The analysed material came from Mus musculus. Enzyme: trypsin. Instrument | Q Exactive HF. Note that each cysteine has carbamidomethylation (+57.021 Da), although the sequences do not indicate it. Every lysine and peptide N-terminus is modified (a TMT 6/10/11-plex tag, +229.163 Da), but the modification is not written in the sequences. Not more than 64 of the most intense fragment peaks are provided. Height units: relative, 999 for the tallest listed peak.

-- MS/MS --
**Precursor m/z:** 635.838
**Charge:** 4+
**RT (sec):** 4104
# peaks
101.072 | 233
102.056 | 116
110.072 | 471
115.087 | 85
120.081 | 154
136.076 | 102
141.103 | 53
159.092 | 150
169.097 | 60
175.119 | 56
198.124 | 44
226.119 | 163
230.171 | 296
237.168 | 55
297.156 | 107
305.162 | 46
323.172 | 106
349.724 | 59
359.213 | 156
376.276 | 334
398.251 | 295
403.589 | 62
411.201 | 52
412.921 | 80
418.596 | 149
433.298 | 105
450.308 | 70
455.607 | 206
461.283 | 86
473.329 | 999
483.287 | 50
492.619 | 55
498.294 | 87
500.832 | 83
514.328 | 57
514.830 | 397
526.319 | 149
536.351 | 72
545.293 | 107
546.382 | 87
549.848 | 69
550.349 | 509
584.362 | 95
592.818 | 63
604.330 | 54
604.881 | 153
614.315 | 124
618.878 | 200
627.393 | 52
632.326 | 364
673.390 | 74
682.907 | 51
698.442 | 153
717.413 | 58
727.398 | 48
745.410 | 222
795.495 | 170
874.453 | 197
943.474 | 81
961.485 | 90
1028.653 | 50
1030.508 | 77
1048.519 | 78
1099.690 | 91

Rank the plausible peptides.
#1 EWSLESSPAQNWTPPQPK - 99%

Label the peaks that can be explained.
mz,ion
101.072,imm(Q)
102.056,imm(E)
141.103,int(PA-CO)
159.092,imm(W)
169.097,int(PA)
198.124,int(PQ-CO)
226.119,int(PQ)
230.171,whole tag
237.168,y2 2+
297.156,int(PAQ)
323.172,int(PPQ)
349.724,y4 2+
359.213,b1
376.276,y1
398.251,y5 2+
411.201,int(PAQN)
473.329,y2
545.293,b2
584.362,y3-NH3
604.330,a3
614.315,b3-H2O
632.326,b3
698.442,y4
717.413,a4
727.398,b4-H2O
745.410,b4
795.495,y5
874.453,b5
943.474,b6-H2O
961.485,b6
1030.508,b7-H2O
1048.519,b7

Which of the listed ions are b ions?
b1, b2, b3, b4, b5, b6 and b7.

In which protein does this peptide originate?
ADP-ribosylation factor GTPase-activating protein 1 (Arfgap1, Q9EPJ9), residues 123 to 140.